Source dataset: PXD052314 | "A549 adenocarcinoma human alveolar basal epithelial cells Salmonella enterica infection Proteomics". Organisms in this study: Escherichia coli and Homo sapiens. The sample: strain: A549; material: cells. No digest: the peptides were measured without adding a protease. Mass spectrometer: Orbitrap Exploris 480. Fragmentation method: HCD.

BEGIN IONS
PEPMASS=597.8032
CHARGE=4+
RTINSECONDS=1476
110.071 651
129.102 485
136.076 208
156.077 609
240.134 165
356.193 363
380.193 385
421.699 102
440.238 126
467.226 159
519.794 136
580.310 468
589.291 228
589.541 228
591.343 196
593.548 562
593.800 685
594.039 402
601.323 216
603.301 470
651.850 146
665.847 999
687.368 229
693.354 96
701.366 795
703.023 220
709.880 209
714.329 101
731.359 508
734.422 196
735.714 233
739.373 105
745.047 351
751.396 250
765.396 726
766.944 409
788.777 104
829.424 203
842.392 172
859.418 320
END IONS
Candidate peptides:
1. RLLNQQREYEAQQQYRQH (confidence 99%)
Calculated monoisotopic mass: 2387.1843 Da | Precursor mass error: -0.2 ppm | Intensity explained: 63% | Bonds covered: 9 of 17 | Protein: ATP-binding cassette sub-family F member 3 (ABCF3, Q9NUQ8) | Position in protein: 419-436 | Taxon: Homo sapiens | Precursor neutral mass: 2387.184 Da
Fragment ions: imm. H at 110.071 | imm. Y at 136.076 | y1 at 156.077 | internal LNQ at 356.193 | y6-17^2+ at 421.699 | y3 at 440.238 | b8^2+ at 519.794 | precursor-17^4+ at 593.548 | precursor-17^4+ 13C at 593.800 | b9^2+ at 601.323 | y4 at 603.301 | b10^2+ at 665.847 | b11^2+ at 701.366 | y5-17 at 714.329 | y5 at 731.359 | b17^3+ at 745.047 | b12^2+ at 765.396 | b13^2+ at 829.424 | y6-17 at 842.392 | y6 at 859.418